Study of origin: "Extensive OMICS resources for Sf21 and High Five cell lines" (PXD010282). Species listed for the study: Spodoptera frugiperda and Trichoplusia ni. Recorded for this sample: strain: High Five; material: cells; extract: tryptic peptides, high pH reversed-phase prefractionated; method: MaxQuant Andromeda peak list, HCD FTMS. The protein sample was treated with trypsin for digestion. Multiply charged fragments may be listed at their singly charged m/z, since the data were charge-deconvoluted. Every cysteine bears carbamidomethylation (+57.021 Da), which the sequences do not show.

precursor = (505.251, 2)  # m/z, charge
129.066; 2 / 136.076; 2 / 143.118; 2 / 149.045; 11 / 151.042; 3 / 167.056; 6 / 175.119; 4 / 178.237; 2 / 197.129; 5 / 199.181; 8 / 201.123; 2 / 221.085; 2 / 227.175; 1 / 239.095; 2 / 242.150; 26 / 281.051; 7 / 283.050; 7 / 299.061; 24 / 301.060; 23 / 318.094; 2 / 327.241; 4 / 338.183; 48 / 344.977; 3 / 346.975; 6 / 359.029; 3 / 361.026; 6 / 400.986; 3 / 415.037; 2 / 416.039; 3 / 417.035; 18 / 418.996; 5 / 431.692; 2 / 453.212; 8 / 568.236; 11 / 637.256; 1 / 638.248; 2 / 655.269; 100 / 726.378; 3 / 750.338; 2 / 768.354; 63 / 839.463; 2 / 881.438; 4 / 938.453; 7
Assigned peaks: {"175.119": "y(1)", "338.183": "y(2)", "453.212": "y(3)", "568.236": "y(4)", "655.269": "y(5)", "768.354": "y(6)", "881.438": "y(7)", "938.453": "y(8)", "129.066": "b(2)", "242.150": "b(3)", "637.256": "y(5)-H2O", "638.248": "y(5)-NH3", "750.338": "y(6)-H2O", "199.181": "internal LI-CO", "201.123": "internal IS", "227.175": "internal LI", "318.094": "internal SDD", "136.076": "Imm-Y"}
Match: AGLISDDYR
Conf.: 99%
Calculated mass: 1008.4876 Da | Residues the ladder does not order: none